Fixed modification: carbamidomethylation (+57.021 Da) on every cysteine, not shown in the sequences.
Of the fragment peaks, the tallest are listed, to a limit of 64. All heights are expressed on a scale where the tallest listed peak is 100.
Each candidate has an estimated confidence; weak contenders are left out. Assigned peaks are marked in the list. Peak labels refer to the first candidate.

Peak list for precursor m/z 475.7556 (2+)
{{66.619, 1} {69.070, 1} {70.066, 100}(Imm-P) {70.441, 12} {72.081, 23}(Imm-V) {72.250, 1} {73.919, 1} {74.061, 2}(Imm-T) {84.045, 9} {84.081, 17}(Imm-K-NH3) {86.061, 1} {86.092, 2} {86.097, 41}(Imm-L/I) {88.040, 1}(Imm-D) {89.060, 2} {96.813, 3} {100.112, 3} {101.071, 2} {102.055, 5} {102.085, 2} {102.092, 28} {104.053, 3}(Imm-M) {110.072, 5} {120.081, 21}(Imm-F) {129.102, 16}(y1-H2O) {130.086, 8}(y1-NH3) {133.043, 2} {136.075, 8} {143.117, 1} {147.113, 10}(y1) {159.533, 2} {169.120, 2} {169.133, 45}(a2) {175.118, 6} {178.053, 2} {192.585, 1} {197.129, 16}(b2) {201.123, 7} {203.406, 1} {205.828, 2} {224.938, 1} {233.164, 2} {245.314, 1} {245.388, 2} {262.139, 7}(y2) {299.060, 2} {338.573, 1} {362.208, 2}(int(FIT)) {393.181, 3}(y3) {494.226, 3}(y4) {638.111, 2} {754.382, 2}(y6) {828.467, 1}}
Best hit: PVFITMDK
Confidence: 70%

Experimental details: The sample was obtained from Homo sapiens. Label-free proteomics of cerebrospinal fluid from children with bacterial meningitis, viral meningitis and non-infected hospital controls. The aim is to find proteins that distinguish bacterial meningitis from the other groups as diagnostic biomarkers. CSF 50 ul, RapigestSF denaturation, DTT reduction, IAM alkylation, overnight trypsin digestion, desalting; nanoLC (EASY-nLC 1000) Q Exactive Plus, 120 min gradient, DDA HCD. The sample: material: cerebrospinal fluid. Protease for the digest: trypsin. Where isotope peaks gave a fragment's charge, it was converted to its singly charged m/z.